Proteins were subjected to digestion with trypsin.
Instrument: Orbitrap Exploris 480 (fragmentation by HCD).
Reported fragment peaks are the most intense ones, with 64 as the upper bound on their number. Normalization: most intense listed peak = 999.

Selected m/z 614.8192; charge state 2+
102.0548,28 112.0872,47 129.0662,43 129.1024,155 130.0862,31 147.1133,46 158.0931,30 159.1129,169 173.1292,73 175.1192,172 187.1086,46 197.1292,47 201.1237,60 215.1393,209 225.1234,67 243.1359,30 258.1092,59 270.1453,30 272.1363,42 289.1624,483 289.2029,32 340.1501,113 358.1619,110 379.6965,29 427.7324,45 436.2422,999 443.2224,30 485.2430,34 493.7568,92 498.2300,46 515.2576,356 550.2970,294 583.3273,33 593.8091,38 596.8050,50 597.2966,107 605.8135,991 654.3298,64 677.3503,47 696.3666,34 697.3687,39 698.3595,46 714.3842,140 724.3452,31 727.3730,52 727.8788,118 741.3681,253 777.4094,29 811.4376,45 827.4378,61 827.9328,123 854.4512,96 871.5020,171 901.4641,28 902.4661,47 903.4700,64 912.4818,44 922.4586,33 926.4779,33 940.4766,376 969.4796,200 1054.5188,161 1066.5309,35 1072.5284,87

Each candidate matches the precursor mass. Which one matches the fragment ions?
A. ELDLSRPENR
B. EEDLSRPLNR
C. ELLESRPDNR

The answer is ELDLSRPENR, option A.

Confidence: high, 99%
Peak labels: 175.1192 y1, 289.1624 y2, 515.2576 y4, 379.6965 y6²⁺, 436.2422 y7²⁺, 493.7568 y8²⁺, 550.2970 y9²⁺, 243.1359 b2, 358.1619 b3, 714.3842 b6, 811.4376 b7, 940.4766 b8, 1054.5188 b9, 158.0931 y1-NH3, 272.1363 y2-NH3, 498.2300 y4-NH3, 654.3298 y5-NH3, 741.3681 y6-NH3, 854.4512 y7-NH3, 427.7324 y7-NH3²⁺, 969.4796 y8-NH3, 485.2430 y8-NH3²⁺, 225.1234 b2-H2O, 340.1501 b3-H2O, 696.3666 b6-H2O, 922.4586 b8-H2O, 102.0548 a1, 215.1393 a2, 912.4818 a8, 605.8135 p-H2O²⁺, 173.1292 internal LS-CO, 201.1237 internal LS, 112.0872 imm. R-NH3